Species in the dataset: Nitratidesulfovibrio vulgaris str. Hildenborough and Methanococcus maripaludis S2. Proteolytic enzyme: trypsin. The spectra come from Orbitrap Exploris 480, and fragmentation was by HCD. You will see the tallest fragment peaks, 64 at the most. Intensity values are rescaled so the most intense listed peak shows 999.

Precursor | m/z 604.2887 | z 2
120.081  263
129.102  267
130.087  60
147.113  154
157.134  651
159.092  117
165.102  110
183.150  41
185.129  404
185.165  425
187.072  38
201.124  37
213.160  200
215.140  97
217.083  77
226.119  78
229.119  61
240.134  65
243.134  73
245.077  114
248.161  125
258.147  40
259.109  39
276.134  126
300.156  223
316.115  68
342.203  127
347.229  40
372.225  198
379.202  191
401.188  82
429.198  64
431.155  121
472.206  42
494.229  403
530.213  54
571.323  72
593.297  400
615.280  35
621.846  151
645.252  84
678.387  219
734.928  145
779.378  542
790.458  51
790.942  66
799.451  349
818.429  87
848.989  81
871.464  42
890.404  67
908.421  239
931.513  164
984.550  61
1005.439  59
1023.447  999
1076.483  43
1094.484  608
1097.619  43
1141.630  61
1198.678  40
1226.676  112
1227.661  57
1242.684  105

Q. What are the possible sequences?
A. LADEWVDMTK (confidence 0.99)

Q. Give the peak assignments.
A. 147.113 -> y1, 248.161 -> y2, 379.202 -> y3, 494.229 -> y4, 593.297 -> y5, 779.378 -> y6, 908.421 -> y7, 1023.447 -> y8, 1094.484 -> y9, 185.129 -> b2, 300.156 -> b3, 429.198 -> b4, 615.280 -> b5, 129.102 -> y1-H2O, 130.087 -> y1-NH3, 890.404 -> y7-H2O, 1005.439 -> y8-H2O, 1076.483 -> y9-H2O, 157.134 -> a2, 187.072 -> int(AD), 217.083 -> int(DE-CO), 245.077 -> int(DE), 316.115 -> int(ADE), 431.155 -> int(DEW), 159.092 -> Imm-W
Probably mixed in: IVEIITGVIRGESAPQK (3+, m/z 604.02): 213.160 -> b2, 342.203 -> b3, 372.225 -> y3, 1141.630 -> y11, 1242.684 -> y12